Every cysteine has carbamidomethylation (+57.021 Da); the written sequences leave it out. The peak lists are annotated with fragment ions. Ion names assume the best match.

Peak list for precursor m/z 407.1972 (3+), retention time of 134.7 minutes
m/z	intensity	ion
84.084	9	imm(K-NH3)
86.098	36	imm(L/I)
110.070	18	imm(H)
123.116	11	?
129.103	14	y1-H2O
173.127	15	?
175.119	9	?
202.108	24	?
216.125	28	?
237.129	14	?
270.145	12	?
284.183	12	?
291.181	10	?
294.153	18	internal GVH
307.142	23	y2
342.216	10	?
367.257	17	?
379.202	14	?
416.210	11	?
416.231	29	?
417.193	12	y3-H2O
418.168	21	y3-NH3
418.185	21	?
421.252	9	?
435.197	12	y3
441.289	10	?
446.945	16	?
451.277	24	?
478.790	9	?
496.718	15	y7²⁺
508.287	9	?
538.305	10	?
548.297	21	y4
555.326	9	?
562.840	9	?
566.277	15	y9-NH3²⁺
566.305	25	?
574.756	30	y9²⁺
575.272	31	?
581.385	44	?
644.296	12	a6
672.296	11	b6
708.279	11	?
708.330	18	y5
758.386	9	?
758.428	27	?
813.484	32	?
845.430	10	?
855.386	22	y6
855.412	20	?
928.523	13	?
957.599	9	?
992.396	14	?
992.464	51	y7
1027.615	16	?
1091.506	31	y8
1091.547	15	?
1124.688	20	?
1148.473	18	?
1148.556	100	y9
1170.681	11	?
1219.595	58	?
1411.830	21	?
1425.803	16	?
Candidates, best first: {"AGVHFCIQCK": 0.99}
Modified residues: only the fixed ones
Molecular formula: C52H82N16O14S2
Precursor error: +4.9 ppm
Bonds covered: 8 of 9
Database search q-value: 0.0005
Protein: Vitellogenin-A1 (LOC108714181, A0A1L8GLM1)
Measured neutral mass: 1218.570 Da
Residues whose order the peaks leave open: C9-K10

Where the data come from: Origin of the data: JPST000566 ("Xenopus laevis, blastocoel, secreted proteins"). This one is from Xenopus laevis. The digestion used trypsin.